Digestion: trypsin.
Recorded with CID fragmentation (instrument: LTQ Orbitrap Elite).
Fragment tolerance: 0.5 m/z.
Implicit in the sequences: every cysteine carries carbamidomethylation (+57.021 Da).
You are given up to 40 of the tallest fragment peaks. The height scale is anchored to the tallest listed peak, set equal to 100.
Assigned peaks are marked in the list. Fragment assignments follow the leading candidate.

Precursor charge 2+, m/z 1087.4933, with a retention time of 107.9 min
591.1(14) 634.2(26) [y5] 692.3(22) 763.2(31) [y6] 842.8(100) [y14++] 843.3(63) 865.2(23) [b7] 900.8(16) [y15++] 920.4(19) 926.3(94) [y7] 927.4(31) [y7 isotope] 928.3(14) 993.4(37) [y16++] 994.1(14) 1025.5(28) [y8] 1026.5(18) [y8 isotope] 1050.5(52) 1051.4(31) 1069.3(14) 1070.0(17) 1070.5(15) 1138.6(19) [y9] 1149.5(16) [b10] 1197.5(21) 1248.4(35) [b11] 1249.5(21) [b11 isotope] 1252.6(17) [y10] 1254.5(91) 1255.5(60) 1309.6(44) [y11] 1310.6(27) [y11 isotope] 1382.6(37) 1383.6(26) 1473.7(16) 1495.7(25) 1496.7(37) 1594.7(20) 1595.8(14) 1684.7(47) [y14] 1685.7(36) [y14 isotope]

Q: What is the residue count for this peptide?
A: Residues: 18.

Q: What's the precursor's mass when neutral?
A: 2172.972 Da, the result of (m/z minus 1.00728) times 2.

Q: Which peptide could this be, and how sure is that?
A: GMWDPDYGNLVYESLMQR
Posterior probability: 90%
Also possible: none close

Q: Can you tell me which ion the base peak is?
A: The m/z 842.8 peak is y14++, meaning the last 14 residues (PDYGNLVYESLMQR), charge 2+.

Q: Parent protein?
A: ABC transporter substrate-binding protein (ELI19_09675, A0ABD7PQQ3, Rhizobium leguminosarum), residues 83 to 100 (not unique: other genes encoding it, 19).